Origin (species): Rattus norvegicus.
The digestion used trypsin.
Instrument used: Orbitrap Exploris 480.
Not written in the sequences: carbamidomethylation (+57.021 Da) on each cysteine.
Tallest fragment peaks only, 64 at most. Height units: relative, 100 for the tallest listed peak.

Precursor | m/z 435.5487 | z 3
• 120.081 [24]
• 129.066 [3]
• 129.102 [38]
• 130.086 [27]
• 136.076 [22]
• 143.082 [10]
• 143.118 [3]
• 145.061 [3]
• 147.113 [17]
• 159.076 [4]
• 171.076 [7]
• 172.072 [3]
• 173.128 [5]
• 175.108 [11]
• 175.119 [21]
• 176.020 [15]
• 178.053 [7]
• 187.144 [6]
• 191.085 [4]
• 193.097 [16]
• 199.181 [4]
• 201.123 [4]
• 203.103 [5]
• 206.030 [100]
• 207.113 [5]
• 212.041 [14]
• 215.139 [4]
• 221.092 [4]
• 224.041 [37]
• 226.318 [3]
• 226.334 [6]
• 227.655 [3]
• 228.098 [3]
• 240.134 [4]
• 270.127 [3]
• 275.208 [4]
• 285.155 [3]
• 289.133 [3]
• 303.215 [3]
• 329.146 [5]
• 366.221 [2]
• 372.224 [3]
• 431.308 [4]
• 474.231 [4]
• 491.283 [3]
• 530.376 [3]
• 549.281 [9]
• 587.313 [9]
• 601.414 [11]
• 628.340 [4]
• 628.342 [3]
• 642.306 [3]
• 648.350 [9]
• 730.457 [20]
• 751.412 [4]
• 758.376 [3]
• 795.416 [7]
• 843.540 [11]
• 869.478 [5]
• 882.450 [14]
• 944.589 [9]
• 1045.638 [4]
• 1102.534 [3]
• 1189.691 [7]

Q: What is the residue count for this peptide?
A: The peptide is 11 residues long.

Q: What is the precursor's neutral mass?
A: 1303.624 Da; that is (m/z − 1.00728) times 3.

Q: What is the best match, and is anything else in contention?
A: TTGYSFVNCKK
Match probability: 99%
Alternative assignments: none found

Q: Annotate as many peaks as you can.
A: 120.081: immonium F, 129.102: y1-H2O, 130.086: y1-NH3, 136.076: immonium Y, 147.113: y1, 175.108: a2, 203.103: b2, 275.208: y2, 549.281: y4, 648.350: y5, 795.416: y6, 882.450: y7, 1102.534: y9

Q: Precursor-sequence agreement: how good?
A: Expected m/z 435.5483; deviation +0.9 ppm.